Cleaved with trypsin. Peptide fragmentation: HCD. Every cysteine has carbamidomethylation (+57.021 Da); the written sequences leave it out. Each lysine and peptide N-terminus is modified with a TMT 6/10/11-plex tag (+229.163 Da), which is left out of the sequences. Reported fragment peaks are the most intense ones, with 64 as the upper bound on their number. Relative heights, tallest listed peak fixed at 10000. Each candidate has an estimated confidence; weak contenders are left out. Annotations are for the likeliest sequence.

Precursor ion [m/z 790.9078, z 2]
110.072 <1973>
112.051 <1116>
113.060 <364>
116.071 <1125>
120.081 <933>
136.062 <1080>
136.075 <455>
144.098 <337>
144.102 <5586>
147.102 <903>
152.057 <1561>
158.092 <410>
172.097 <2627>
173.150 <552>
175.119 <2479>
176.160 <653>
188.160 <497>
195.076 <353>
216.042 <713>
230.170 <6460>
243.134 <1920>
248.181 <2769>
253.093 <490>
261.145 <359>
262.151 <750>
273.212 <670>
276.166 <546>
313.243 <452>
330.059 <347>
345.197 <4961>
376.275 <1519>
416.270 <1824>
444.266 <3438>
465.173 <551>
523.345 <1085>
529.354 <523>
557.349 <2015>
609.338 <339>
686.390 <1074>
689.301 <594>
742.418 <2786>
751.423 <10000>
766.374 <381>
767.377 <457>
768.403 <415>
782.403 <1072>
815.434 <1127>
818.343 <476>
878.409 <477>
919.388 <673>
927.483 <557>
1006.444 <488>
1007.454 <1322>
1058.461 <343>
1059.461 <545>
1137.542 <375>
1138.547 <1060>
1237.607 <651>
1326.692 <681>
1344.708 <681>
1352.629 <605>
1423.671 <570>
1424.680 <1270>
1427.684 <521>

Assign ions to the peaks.
y1 +K 376.275; y2 +F 523.345; y3 +Y(+79.97) 766.374; y6 +IEE 1137.542; b1 +D 345.197; b2 +V 444.266; b3 +I 557.349; b4 +E 686.390; b5 +E 815.434; b6 +Y(+79.97) 1058.461; y5-18 1006.444; a2 416.270; a3 529.354; immonium F 120.081; immonium Y 136.075; immonium Y(ph) 216.042; cleaved tag 230.170

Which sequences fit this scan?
{"DVIEEY(+79.97)FK": "99%"}